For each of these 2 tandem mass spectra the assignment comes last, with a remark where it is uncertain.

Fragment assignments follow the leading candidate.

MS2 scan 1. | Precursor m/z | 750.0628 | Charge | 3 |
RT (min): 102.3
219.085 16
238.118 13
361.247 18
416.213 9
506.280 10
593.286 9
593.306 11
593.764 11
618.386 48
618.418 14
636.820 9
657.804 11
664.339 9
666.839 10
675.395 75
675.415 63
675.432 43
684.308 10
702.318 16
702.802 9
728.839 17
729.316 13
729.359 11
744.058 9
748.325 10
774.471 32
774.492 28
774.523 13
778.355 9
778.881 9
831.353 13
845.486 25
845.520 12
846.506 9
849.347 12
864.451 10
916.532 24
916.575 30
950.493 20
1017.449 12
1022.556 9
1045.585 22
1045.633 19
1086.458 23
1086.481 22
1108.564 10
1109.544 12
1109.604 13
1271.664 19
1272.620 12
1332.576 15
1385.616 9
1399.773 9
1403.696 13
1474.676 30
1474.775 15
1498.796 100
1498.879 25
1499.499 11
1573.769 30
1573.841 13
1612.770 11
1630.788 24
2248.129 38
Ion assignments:
ion	m/z
y3	361.247
y6	618.386
y7	675.395
y8	774.471
y9	845.520
y10	916.532
y11	1045.585
b13	1403.696
b15	1573.769
b16	1630.788
y16-18	1498.796
y18-18^2	864.451
b16-18	1612.770
prec-18^3	744.058
Peptide call: [Acetyl]-AFELTQTPSSVEAAVGGTVTIK, 0.90

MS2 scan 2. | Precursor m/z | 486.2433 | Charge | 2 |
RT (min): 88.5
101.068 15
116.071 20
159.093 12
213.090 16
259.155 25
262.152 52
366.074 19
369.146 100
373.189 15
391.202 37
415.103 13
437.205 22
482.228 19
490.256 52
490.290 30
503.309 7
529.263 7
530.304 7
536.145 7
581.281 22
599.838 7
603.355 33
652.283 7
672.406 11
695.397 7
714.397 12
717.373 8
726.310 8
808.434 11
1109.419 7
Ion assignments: none made
Peptide call: not identified

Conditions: The sample comes from Mus musculus. Protease: trypsin. MS/MS acquired on TripleTOF 5600.